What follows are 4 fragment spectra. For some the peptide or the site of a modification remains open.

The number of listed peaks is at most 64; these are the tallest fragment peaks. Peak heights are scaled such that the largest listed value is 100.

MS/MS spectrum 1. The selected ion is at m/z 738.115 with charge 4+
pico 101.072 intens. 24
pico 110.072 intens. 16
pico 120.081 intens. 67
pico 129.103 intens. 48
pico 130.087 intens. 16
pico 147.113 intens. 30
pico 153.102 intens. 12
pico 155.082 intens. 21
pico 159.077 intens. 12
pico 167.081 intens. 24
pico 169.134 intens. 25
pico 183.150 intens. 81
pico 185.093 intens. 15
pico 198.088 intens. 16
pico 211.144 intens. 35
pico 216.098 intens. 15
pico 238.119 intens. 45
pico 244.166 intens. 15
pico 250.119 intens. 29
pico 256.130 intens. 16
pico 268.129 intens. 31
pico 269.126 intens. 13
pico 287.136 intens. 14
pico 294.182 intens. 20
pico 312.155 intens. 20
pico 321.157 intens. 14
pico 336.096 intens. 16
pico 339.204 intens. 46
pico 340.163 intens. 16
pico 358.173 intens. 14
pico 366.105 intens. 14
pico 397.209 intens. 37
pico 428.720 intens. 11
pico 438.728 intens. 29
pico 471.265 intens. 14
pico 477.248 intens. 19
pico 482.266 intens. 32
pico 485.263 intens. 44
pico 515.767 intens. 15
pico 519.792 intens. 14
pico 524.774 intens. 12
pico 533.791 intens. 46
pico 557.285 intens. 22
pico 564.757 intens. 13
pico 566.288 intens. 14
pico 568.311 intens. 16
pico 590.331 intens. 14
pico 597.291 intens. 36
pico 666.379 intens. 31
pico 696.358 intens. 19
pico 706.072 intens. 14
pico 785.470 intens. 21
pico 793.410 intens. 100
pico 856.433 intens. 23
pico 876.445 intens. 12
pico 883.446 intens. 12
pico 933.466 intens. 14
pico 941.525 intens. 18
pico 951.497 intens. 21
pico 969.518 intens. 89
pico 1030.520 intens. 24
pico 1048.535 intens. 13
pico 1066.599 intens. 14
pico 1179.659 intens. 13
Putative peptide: KLGHSEFGLPIQSAAPSTPGT(+79.97)PVDSTFK (0.85); alternatively KLGHSEFGLPIQSAAPST(+79.97)PGTPVDSTFK (0.10)
PTMs: phosphorylation on T21
Formula: C129H202N33O44P
Cleavages seen: 11 of 27
Order taken from the database: K1-G8, Q12-T18, P19-T21, S25-T26
Fragment assignments (best match):
pico 101.072 intens. 24 (imm(Q))
pico 110.072 intens. 16 (imm(H))
pico 120.081 intens. 67 (imm(F))
pico 129.103 intens. 48 (y1-H2O)
pico 130.087 intens. 16 (y1-NH3)
pico 147.113 intens. 30 (y1)
pico 153.102 intens. 12 (unknown)
pico 155.082 intens. 21 (internal PG)
pico 159.077 intens. 12 (internal SA)
pico 167.081 intens. 24 (internal PS-H2O)
pico 169.134 intens. 25 (unknown)
pico 183.150 intens. 81 (internal LP-CO)
pico 185.093 intens. 15 (internal PS)
pico 198.088 intens. 16 (internal QS-H2O)
pico 211.144 intens. 35 (internal LP)
pico 216.098 intens. 15 (internal QS)
pico 238.119 intens. 45 (internal APS-H2O)
pico 244.166 intens. 15 (unknown)
pico 250.119 intens. 29 (unknown)
pico 256.130 intens. 16 (internal APS)
pico 268.129 intens. 31 (unknown)
pico 269.126 intens. 13 (internal QSA-H2O)
pico 287.136 intens. 14 (internal QSA)
pico 294.182 intens. 20 (y2)
pico 312.155 intens. 20 (internal PVD)
pico 321.157 intens. 14 (unknown)
pico 336.096 intens. 16 (internal PGT(+79.97))
pico 339.204 intens. 46 (internal PIQ)
pico 340.163 intens. 16 (unknown)
pico 358.173 intens. 14 (internal QSAA)
pico 366.105 intens. 14 (unknown)
pico 397.209 intens. 37 (y7²⁺)
pico 428.720 intens. 11 (b8²⁺)
pico 438.728 intens. 29 (y8-H3PO4²⁺)
pico 471.265 intens. 14 (unknown)
pico 477.248 intens. 19 (unknown)
pico 482.266 intens. 32 (y4)
pico 485.263 intens. 44 (b9²⁺)
pico 515.767 intens. 15 (y10-H3PO4²⁺)
pico 519.792 intens. 14 (unknown)
pico 524.774 intens. 12 (unknown)
pico 533.791 intens. 46 (b10²⁺)
pico 557.285 intens. 22 (unknown)
pico 564.757 intens. 13 (y10²⁺)
pico 566.288 intens. 14 (y11-H3PO4²⁺)
pico 568.311 intens. 16 (internal PIQSAA)
pico 590.331 intens. 14 (b11²⁺)
pico 597.291 intens. 36 (y5)
pico 666.379 intens. 31 (unknown)
pico 696.358 intens. 19 (y6)
pico 706.072 intens. 14 (unknown)
pico 785.470 intens. 21 (unknown)
pico 793.410 intens. 100 (y7)
pico 856.433 intens. 23 (b8)
pico 876.445 intens. 12 (y8-H3PO4)
pico 883.446 intens. 12 (unknown)
pico 933.466 intens. 14 (y9-H3PO4)
pico 941.525 intens. 18 (a9)
pico 951.497 intens. 21 (unknown)
pico 969.518 intens. 89 (b9)
pico 1030.520 intens. 24 (y10-H3PO4)
pico 1048.535 intens. 13 (unknown)
pico 1066.599 intens. 14 (unknown)
pico 1179.659 intens. 13 (b11)

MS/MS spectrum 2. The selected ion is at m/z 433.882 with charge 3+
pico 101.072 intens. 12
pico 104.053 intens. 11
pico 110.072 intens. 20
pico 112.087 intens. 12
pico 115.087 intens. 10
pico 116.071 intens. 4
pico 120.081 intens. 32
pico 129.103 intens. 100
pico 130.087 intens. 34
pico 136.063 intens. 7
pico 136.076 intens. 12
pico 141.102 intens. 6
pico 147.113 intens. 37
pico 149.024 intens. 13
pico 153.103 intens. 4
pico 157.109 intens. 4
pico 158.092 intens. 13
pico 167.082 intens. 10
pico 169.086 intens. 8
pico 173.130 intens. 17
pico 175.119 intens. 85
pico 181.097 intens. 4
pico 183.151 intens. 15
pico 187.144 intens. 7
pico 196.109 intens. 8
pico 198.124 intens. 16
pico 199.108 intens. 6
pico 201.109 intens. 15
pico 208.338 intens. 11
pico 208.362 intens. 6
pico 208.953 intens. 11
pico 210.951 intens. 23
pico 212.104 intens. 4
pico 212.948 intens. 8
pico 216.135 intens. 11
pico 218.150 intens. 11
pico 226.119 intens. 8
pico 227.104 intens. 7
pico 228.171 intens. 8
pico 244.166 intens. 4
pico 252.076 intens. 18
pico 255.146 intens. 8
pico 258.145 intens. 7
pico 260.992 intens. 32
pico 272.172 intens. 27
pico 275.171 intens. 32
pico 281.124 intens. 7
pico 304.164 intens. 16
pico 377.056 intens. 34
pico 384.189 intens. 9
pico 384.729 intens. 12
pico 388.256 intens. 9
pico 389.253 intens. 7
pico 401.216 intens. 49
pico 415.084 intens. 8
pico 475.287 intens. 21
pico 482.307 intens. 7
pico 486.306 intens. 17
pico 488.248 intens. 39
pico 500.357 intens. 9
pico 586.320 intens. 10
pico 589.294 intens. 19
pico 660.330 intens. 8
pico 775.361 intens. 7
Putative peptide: KSKS(+79.97)DAQSIGAK (0.90); alternatively KS(+79.97)KSDAQSIGAK (0.05)
PTMs: phosphorylation on S4
Formula: C50H91N16O22P
Cleavages seen: 6 of 11
Order taken from the database: K1-S2, K3-Q7
Fragment assignments (best match):
pico 101.072 intens. 12 (imm(Q))
pico 104.053 intens. 11 (unknown)
pico 110.072 intens. 20 (unknown)
pico 112.087 intens. 12 (unknown)
pico 115.087 intens. 10 (unknown)
pico 116.071 intens. 4 (unknown)
pico 120.081 intens. 32 (unknown)
pico 129.103 intens. 100 (y1-H2O)
pico 130.087 intens. 34 (y1-NH3)
pico 136.063 intens. 7 (unknown)
pico 136.076 intens. 12 (unknown)
pico 141.102 intens. 6 (unknown)
pico 147.113 intens. 37 (y1)
pico 149.024 intens. 13 (unknown)
pico 153.103 intens. 4 (unknown)
pico 157.109 intens. 4 (unknown)
pico 158.092 intens. 13 (unknown)
pico 167.082 intens. 10 (unknown)
pico 169.086 intens. 8 (unknown)
pico 173.130 intens. 17 (unknown)
pico 175.119 intens. 85 (unknown)
pico 181.097 intens. 4 (unknown)
pico 183.151 intens. 15 (unknown)
pico 187.144 intens. 7 (unknown)
pico 196.109 intens. 8 (unknown)
pico 198.124 intens. 16 (b2-H2O)
pico 199.108 intens. 6 (b2-NH3)
pico 201.109 intens. 15 (unknown)
pico 208.338 intens. 11 (unknown)
pico 208.362 intens. 6 (unknown)
pico 208.953 intens. 11 (unknown)
pico 210.951 intens. 23 (unknown)
pico 212.104 intens. 4 (unknown)
pico 212.948 intens. 8 (unknown)
pico 216.135 intens. 11 (b2)
pico 218.150 intens. 11 (y2)
pico 226.119 intens. 8 (unknown)
pico 227.104 intens. 7 (unknown)
pico 228.171 intens. 8 (unknown)
pico 244.166 intens. 4 (unknown)
pico 252.076 intens. 18 (unknown)
pico 255.146 intens. 8 (unknown)
pico 258.145 intens. 7 (y3-NH3)
pico 260.992 intens. 32 (unknown)
pico 272.172 intens. 27 (unknown)
pico 275.171 intens. 32 (y3)
pico 281.124 intens. 7 (unknown)
pico 304.164 intens. 16 (unknown)
pico 377.056 intens. 34 (unknown)
pico 384.189 intens. 9 (unknown)
pico 384.729 intens. 12 (unknown)
pico 388.256 intens. 9 (y4)
pico 389.253 intens. 7 (unknown)
pico 401.216 intens. 49 (unknown)
pico 415.084 intens. 8 (unknown)
pico 475.287 intens. 21 (y5)
pico 482.307 intens. 7 (unknown)
pico 486.306 intens. 17 (unknown)
pico 488.248 intens. 39 (unknown)
pico 500.357 intens. 9 (unknown)
pico 586.320 intens. 10 (y6-NH3)
pico 589.294 intens. 19 (unknown)
pico 660.330 intens. 8 (unknown)
pico 775.361 intens. 7 (unknown)

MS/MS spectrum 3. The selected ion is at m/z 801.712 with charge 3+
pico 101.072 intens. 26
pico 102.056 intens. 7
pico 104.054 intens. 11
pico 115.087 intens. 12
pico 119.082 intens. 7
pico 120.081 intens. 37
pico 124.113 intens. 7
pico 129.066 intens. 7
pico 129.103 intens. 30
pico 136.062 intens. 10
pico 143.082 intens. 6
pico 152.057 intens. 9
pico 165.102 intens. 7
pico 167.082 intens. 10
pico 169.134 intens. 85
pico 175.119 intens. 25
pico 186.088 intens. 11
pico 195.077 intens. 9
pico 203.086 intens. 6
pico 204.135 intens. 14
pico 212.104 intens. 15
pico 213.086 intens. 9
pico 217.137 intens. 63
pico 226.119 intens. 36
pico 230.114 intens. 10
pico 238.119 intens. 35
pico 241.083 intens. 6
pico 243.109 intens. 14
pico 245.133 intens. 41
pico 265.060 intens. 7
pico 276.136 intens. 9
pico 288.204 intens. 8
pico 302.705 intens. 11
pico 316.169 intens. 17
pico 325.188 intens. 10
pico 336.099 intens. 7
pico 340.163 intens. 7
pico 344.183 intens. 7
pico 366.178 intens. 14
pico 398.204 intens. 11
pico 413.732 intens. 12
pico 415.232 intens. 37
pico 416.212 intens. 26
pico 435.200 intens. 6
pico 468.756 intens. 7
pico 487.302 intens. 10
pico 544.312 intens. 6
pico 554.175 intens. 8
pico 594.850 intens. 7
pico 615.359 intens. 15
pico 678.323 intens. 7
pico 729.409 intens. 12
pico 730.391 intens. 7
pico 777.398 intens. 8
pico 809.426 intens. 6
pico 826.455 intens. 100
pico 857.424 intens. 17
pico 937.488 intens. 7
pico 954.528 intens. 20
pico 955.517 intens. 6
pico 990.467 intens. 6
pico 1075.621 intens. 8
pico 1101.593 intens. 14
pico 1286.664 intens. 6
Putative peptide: S(+79.97)PAQSPQVNQGQFQPNQAQIR (0.99)
PTMs: phosphorylation on S1
Formula: C98H156N33O36P
Cleavages seen: 11 of 20
Order taken from the database: S1-P2, Q4-Q10, G11-Q12, A18-Q19
Fragment assignments:
pico 101.072 intens. 26 (imm(Q))
pico 102.056 intens. 7 (unknown)
pico 104.054 intens. 11 (unknown)
pico 115.087 intens. 12 (unknown)
pico 119.082 intens. 7 (unknown)
pico 120.081 intens. 37 (imm(F))
pico 124.113 intens. 7 (unknown)
pico 129.066 intens. 7 (unknown)
pico 129.103 intens. 30 (unknown)
pico 136.062 intens. 10 (unknown)
pico 143.082 intens. 6 (unknown)
pico 152.057 intens. 9 (unknown)
pico 165.102 intens. 7 (unknown)
pico 167.082 intens. 10 (b2-H3PO4)
pico 169.134 intens. 85 (unknown)
pico 175.119 intens. 25 (y1)
pico 186.088 intens. 11 (unknown)
pico 195.077 intens. 9 (unknown)
pico 203.086 intens. 6 (unknown)
pico 204.135 intens. 14 (unknown)
pico 212.104 intens. 15 (unknown)
pico 213.086 intens. 9 (unknown)
pico 217.137 intens. 63 (unknown)
pico 226.119 intens. 36 (unknown)
pico 230.114 intens. 10 (unknown)
pico 238.119 intens. 35 (b3-H3PO4)
pico 241.083 intens. 6 (unknown)
pico 243.109 intens. 14 (unknown)
pico 245.133 intens. 41 (unknown)
pico 265.060 intens. 7 (b2)
pico 276.136 intens. 9 (unknown)
pico 288.204 intens. 8 (y2)
pico 302.705 intens. 11 (unknown)
pico 316.169 intens. 17 (unknown)
pico 325.188 intens. 10 (internal PQV)
pico 336.099 intens. 7 (b3)
pico 340.163 intens. 7 (internal QPN)
pico 344.183 intens. 7 (unknown)
pico 366.178 intens. 14 (b4-H3PO4)
pico 398.204 intens. 11 (unknown)
pico 413.732 intens. 12 (y7²⁺)
pico 415.232 intens. 37 (unknown)
pico 416.212 intens. 26 (unknown)
pico 435.200 intens. 6 (unknown)
pico 468.756 intens. 7 (unknown)
pico 487.302 intens. 10 (y4)
pico 544.312 intens. 6 (unknown)
pico 554.175 intens. 8 (unknown)
pico 594.850 intens. 7 (unknown)
pico 615.359 intens. 15 (y5)
pico 678.323 intens. 7 (b7-H3PO4)
pico 729.409 intens. 12 (y6)
pico 730.391 intens. 7 (unknown)
pico 777.398 intens. 8 (b8-H3PO4)
pico 809.426 intens. 6 (y7-NH3)
pico 826.455 intens. 100 (y7)
pico 857.424 intens. 17 (unknown)
pico 937.488 intens. 7 (y8-NH3)
pico 954.528 intens. 20 (y8)
pico 955.517 intens. 6 (unknown)
pico 990.467 intens. 6 (unknown)
pico 1075.621 intens. 8 (unknown)
pico 1101.593 intens. 14 (y9)
pico 1286.664 intens. 6 (y11)

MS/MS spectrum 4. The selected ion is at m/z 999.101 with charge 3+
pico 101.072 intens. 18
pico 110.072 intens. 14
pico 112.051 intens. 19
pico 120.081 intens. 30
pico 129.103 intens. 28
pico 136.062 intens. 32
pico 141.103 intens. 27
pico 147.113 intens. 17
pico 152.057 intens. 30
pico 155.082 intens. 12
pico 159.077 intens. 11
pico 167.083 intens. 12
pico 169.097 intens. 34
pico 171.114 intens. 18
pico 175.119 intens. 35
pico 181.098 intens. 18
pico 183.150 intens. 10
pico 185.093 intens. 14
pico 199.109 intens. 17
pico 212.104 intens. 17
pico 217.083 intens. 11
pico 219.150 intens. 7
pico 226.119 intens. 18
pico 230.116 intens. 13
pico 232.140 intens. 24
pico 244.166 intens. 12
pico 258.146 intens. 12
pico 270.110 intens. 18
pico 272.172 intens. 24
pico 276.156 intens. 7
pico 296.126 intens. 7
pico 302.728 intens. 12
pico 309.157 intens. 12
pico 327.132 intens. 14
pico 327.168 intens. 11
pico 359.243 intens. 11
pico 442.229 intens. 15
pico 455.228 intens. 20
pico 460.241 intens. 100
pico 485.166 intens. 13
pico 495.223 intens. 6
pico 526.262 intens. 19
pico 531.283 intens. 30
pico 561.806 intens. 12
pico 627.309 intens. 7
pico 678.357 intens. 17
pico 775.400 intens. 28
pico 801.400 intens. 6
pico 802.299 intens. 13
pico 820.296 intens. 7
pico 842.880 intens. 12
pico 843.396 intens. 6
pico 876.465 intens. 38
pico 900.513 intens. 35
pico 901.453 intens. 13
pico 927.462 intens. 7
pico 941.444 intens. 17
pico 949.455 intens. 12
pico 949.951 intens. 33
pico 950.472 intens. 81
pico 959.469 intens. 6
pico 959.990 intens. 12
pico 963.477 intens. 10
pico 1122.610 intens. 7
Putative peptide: EGSNDSETPT(+79.97)QQAPAGPGDITSPFAPSEK (0.30); alternatively EGSNDSET(+79.97)PTQQAPAGPGDITSPFAPSEK (0.20); alternatively EGSNDSETPTQQAPAGPGDITS(+79.97)PFAPSEK (0.15); alternatively EGS(+79.97)NDSETPTQQAPAGPGDITSPFAPSEK (0.10)
Fragment assignments (best match):
pico 101.072 intens. 18 (imm(Q))
pico 110.072 intens. 14 (unknown)
pico 112.051 intens. 19 (unknown)
pico 120.081 intens. 30 (imm(F))
pico 129.103 intens. 28 (y1-H2O)
pico 136.062 intens. 32 (unknown)
pico 141.103 intens. 27 (unknown)
pico 147.113 intens. 17 (y1)
pico 152.057 intens. 30 (unknown)
pico 155.082 intens. 12 (unknown)
pico 159.077 intens. 11 (a2)
pico 167.083 intens. 12 (unknown)
pico 169.097 intens. 34 (unknown)
pico 171.114 intens. 18 (unknown)
pico 175.119 intens. 35 (unknown)
pico 181.098 intens. 18 (unknown)
pico 183.150 intens. 10 (unknown)
pico 185.093 intens. 14 (unknown)
pico 199.109 intens. 17 (unknown)
pico 212.104 intens. 17 (internal GPG)
pico 217.083 intens. 11 (unknown)
pico 219.150 intens. 7 (unknown)
pico 226.119 intens. 18 (internal PAG)
pico 230.116 intens. 13 (unknown)
pico 232.140 intens. 24 (unknown)
pico 244.166 intens. 12 (unknown)
pico 258.146 intens. 12 (y2-H2O)
pico 270.110 intens. 18 (internal PGD)
pico 272.172 intens. 24 (unknown)
pico 276.156 intens. 7 (y2)
pico 296.126 intens. 7 (unknown)
pico 302.728 intens. 12 (unknown)
pico 309.157 intens. 12 (unknown)
pico 327.132 intens. 14 (internal GPGD)
pico 327.168 intens. 11 (unknown)
pico 359.243 intens. 11 (unknown)
pico 442.229 intens. 15 (y4-H2O)
pico 455.228 intens. 20 (unknown)
pico 460.241 intens. 100 (y4)
pico 485.166 intens. 13 (b5-H2O)
pico 495.223 intens. 6 (internal PAGPGD)
pico 526.262 intens. 19 (unknown)
pico 531.283 intens. 30 (y5)
pico 561.806 intens. 12 (unknown)
pico 627.309 intens. 7 (unknown)
pico 678.357 intens. 17 (unknown)
pico 775.400 intens. 28 (y7)
pico 801.400 intens. 6 (unknown)
pico 802.299 intens. 13 (unknown)
pico 820.296 intens. 7 (b8)
pico 842.880 intens. 12 (unknown)
pico 843.396 intens. 6 (unknown)
pico 876.465 intens. 38 (unknown)
pico 900.513 intens. 35 (unknown)
pico 901.453 intens. 13 (unknown)
pico 927.462 intens. 7 (unknown)
pico 941.444 intens. 17 (unknown)
pico 949.455 intens. 12 (unknown)
pico 949.951 intens. 33 (unknown)
pico 950.472 intens. 81 (unknown)
pico 959.469 intens. 6 (unknown)
pico 959.990 intens. 12 (unknown)
pico 963.477 intens. 10 (y9)
pico 1122.610 intens. 7 (unknown)

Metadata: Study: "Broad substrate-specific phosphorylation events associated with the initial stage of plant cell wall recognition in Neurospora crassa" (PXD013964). organism=Neurospora crassa. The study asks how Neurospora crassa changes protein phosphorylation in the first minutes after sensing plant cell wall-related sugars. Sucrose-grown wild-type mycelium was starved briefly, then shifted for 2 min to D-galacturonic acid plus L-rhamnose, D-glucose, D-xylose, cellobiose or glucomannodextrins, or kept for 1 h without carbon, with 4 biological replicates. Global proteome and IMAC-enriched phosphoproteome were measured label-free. Proteins were cut into peptides with trypsin. Tandem mass spectra were obtained on Q Exactive.